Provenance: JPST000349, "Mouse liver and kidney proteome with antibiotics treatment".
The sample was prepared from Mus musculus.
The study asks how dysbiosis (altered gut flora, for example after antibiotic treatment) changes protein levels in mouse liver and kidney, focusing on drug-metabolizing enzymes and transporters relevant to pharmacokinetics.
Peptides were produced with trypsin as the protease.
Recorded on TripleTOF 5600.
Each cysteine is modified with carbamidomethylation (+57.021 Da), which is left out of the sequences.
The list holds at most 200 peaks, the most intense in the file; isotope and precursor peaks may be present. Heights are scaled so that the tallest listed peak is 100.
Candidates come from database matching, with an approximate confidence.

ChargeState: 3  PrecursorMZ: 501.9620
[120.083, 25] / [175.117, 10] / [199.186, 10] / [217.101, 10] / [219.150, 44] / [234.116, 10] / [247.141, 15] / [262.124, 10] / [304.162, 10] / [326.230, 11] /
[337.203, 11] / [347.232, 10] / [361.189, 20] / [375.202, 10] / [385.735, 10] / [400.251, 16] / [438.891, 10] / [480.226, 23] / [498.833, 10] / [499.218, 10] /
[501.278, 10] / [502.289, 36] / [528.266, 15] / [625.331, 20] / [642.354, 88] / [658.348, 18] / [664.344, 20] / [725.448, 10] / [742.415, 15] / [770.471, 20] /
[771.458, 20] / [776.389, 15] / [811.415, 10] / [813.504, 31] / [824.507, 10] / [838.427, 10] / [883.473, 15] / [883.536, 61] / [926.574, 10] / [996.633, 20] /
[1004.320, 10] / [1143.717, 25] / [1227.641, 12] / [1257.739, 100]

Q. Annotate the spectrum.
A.
120.08 immonium F
175.12 y1+
219.15 a2+
247.14 b2+
304.16 y2+
361.19 b3+
375.20 int(NFI)
385.74 y6++
625.33 y5-NH3+
642.35 y5+
883.54 y7+
996.63 y8+
1257.74 y10+

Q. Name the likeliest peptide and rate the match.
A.
1. FVNFILKPQLER | 99%

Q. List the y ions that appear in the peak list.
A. y1, y2, y5, y6, y7, y8 and y10.

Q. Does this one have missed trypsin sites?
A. No missed sites.

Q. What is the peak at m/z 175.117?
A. mz=175.117; ion=y1+; description=the last residue (R), charge 1+

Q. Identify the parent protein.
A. Single Ig IL-1-related receptor (Sigirr, Q9JLZ8), residues 179 to 190.